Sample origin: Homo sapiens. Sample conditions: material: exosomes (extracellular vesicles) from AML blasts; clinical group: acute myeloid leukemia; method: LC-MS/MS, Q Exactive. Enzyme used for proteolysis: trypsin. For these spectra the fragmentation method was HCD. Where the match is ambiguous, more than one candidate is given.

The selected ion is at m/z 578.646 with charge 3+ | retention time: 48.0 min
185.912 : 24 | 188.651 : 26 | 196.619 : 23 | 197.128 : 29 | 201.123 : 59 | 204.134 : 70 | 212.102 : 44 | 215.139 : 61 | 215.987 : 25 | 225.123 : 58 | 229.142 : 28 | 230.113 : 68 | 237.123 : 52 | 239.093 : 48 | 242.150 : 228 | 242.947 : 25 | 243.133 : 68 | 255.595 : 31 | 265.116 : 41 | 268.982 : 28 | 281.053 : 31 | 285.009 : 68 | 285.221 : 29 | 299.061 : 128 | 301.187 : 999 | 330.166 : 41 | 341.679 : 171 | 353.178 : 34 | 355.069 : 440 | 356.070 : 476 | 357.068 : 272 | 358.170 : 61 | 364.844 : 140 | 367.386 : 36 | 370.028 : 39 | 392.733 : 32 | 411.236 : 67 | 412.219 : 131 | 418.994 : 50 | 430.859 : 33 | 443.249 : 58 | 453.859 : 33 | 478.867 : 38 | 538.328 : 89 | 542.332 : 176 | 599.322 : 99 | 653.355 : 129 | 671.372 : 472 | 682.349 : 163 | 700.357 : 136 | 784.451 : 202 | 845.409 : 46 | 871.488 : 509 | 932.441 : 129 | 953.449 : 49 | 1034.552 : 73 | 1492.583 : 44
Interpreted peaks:
- 301.19: y3
- 871.49: y8
- 671.37: y6
- 242.15: b2
- 784.45: y7
- 542.33: y5
- 682.35: b6-H2O
- 700.36: b6
- 412.22: y4-NH3
- 932.44: b8-H2O
- 1034.55: y9
- 204.13: y2
- 243.13: int IE
- 230.11: int QT
- 411.24: y4-H2O
- 215.14: int IE-CO
- 358.17: int QTQ
- 201.12: int SI
- 443.25: int SIEL
- 225.12: b2-NH3
- 237.12: int TY-CO
- 845.41: b7-H2O
- 212.10: int QT-H2O
- 265.12: int TY
- 330.17: int SIE
- 392.73: y7(2+)
Possible identities:
#1 LQTQQTYSIELQPGK (99%)
Mods: none; Intensity explained: 60%; Species: Homo sapiens; Observed mass: 1732.916 Da